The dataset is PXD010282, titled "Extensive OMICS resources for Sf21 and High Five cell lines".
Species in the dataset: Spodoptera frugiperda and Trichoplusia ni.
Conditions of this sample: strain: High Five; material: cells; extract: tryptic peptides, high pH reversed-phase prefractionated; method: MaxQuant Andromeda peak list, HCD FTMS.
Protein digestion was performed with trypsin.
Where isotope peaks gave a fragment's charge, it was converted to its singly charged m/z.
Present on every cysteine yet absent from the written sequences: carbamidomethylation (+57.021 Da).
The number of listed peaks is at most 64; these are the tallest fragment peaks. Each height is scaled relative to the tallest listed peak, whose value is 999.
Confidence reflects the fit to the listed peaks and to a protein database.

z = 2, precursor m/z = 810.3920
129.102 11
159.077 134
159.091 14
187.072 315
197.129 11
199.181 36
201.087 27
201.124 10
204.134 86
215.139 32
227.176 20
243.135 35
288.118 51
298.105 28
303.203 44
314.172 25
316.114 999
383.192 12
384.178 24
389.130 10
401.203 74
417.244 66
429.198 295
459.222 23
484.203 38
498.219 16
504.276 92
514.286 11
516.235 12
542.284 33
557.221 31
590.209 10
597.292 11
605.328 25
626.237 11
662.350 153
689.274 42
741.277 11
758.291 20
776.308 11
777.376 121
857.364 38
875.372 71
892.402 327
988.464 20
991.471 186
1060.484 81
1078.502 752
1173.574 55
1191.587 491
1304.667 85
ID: DAEIISVDDGTSNVGK - 99%
Molecular formula: C66H110N18O29; Calculated mass: 1618.7686 Da; Cleavages seen: 13 of 15; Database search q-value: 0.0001; Protein's organism: Trichoplusia ni; Neutral mass: 1618.769 Da; Stretches of unproven order: D1-A2, G15-K16
What each peak is:
y1-H2O	129.102
a2	159.077
b2	187.072
internal II-CO	199.181
internal AE	201.087
internal IS	201.124
y2	204.134
internal EI-CO	215.139
internal II	227.176
internal EI	243.135
a3	288.118
b3-H2O	298.105
y3	303.203
internal AEI	314.172
b3	316.114
internal DDGT	389.130
a4	401.203
y4	417.244
b4	429.198
y5	504.276
a5	514.286
b5	542.284
y6	605.328
y7	662.350
y8	777.376
y9-NH3	875.372
y9	892.402
y10	991.471
y11-H2O	1060.484
y11	1078.502
y12-H2O	1173.574
y12	1191.587
y13	1304.667